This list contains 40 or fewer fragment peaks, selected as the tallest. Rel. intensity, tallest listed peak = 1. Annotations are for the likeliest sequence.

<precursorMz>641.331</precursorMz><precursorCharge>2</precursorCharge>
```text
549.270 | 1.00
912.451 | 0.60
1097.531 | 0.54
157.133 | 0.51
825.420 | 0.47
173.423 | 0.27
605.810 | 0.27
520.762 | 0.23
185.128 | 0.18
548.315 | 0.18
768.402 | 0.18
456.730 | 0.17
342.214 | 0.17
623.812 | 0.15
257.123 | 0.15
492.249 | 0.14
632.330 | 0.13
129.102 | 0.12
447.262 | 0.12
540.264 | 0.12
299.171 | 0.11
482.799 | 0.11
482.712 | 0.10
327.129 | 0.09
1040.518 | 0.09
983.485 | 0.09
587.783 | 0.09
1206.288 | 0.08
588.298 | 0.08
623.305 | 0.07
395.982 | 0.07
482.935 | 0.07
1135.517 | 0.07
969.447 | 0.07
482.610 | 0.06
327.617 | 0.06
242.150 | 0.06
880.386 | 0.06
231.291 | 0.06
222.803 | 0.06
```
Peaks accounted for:
y4	447.26
y5 +T	548.32
y7 +GY	768.40
y8 +G	825.42
y9 +S	912.45
y9^2	456.73
y10 +A	983.49
y10^2	492.25
y11 +G	1040.52
y11^2	520.76
y12 +G	1097.53
y12^2	549.27
y13^2 +L	605.81
b2 +AL	185.13
b3 +G	242.15
b4 +G	299.17
y1-H2O	129.10
y12-H2O^2	540.26
a2	157.13
p-H2O^2	632.33
Top hit: ALGGASGGYTSGRK
Probability: 0.99
Alternative assignments: none in contention
Elemental formula: C53H88N18O19; Explained intensity: 73%; Cleavages seen: 9 of 13; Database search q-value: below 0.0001; Source protein: Glycine C-acetyltransferase (kbl, C0D4F1); Protein positions: 247-260; Taxon: [Clostridium] asparagiforme; Measured neutral mass: 1280.647 Da; Order not fixed by the main ion series: G8-Y9, S11-K14

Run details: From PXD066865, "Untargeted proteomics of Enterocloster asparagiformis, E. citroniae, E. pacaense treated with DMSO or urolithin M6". The protein sample was treated with trypsin for digestion. Instrument | Orbitrap Fusion.